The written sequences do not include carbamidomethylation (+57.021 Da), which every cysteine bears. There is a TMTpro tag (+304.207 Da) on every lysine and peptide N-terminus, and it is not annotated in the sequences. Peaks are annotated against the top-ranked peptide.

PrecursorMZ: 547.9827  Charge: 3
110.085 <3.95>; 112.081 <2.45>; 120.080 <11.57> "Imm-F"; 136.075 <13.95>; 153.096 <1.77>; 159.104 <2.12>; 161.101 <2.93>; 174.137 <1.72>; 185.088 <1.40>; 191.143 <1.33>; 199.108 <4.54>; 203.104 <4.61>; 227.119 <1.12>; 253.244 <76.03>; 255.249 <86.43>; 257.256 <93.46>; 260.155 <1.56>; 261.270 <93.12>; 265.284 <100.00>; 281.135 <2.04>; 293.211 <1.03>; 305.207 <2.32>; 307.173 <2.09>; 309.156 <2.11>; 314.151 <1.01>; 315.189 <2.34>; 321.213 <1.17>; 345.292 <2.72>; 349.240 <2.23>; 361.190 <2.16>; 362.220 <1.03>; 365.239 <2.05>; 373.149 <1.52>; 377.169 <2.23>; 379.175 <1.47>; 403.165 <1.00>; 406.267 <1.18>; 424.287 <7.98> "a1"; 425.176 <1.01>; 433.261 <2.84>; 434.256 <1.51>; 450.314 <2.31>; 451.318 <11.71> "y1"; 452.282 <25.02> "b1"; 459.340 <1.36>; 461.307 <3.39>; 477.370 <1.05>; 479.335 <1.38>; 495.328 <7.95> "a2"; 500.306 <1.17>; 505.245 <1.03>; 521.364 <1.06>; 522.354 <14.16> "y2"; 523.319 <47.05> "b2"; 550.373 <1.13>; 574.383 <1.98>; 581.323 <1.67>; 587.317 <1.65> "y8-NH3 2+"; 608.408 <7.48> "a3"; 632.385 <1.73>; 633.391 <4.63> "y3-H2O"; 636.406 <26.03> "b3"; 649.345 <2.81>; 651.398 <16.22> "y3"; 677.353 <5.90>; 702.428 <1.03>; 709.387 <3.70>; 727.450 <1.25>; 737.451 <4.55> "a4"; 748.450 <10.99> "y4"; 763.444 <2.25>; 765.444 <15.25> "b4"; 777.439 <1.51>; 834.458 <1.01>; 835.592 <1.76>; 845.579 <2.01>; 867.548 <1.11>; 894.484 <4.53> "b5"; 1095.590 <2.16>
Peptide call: FAIEEPEAK
Certainty: high
Calculated monoisotopic mass: 1640.9271 Da; Mass error: -0.5 ppm; Share of listed intensity explained: 27%; Bond coverage: 8 of 8; Residues the ladder does not order: none

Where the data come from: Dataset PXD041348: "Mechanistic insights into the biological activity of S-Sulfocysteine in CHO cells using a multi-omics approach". The biological source of the sample is Cricetulus griseus. Conditions of this sample: run type: fraction series; strain: CHO-K1 GS; material: cells; extract: tryptic peptides, high pH reversed-phase fraction; fraction: fraction 2. Enzyme used for proteolysis: trypsin. The mass spectrometer was timsTOF Pro.